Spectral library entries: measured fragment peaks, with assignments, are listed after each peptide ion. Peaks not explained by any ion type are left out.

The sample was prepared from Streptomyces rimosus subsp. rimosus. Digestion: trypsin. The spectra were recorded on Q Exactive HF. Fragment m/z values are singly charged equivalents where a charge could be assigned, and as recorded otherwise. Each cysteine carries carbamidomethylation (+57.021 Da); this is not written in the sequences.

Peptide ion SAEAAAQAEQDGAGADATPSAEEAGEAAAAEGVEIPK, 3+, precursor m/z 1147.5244
244.166 999 y_2
258.109 82 int EQ
288.119 115 b_3
341.147 88 b_4-18
357.249 228 y_3
359.157 100 b_4
385.172 253 int DATP
412.186 122 b_5-18
430.194 206 b_5
486.293 163 y_4
501.232 186 b_6
514.214 254 int PSAEE
585.254 176 int PSAEEA
629.290 249 b_7
642.383 275 y_6
682.305 80 b_8-18
700.324 276 b_8
771.438 183 y_7
829.370 179 b_9
913.511 384 y_9
957.431 115 b_10
984.549 506 y_10
1055.591 347 y_11
1072.459 133 b_11
1200.505 219 b_13
1241.644 596 y_13
1312.684 274 y_14
1328.567 99 b_15
1441.712 147 y_15
1597.679 236 b_18-18
1615.687 103 b_18
1825.888 638 y_19
Est. probability: 0.99

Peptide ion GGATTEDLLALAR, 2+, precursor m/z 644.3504
175.120 549 y_1
186.088 242 b_3
246.156 212 y_2
287.136 149 b_4
359.241 198 y_3
370.172 126 b_5-18
430.278 513 y_4
543.365 418 y_5
656.445 370 y_6
771.474 793 y_7
883.493 352 y_8-17
900.518 938 y_8
1001.566 999 y_9
1102.615 216 y_10
Est. probability: 0.99

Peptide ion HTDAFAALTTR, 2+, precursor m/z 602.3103
86.097 244 imm L/I
110.072 999 imm H
120.081 37 imm F
158.093 28 y_1-17
175.120 249 y_1
211.120 40 a_2
239.115 171 b_2
354.142 39 b_3
561.338 27 y_5
632.378 81 y_6
779.446 77 y_7
850.481 151 y_8
965.509 304 y_9
1066.556 320 y_10
Est. probability: 0.99

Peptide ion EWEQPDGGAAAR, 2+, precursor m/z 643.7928
101.072 119 imm Q
102.056 189 a_1
112.087 33 imm R-17
129.066 60 int GA
143.082 30 int AA
158.093 39 y_1-17
175.120 259 y_1
240.098 114 int EQ-18
258.109 65 int EQ
288.136 136 a_2
298.120 327 b_2-18
316.131 68 b_2
317.197 41 y_3
357.683 52 y_8^2+
427.164 85 b_3-18
502.276 330 y_6
617.301 94 y_7
714.355 999 y_8
824.409 83 y_9-18
825.388 88 y_9-17
842.413 114 y_9
953.447 49 y_10-18
971.459 178 y_10
Est. probability: 0.99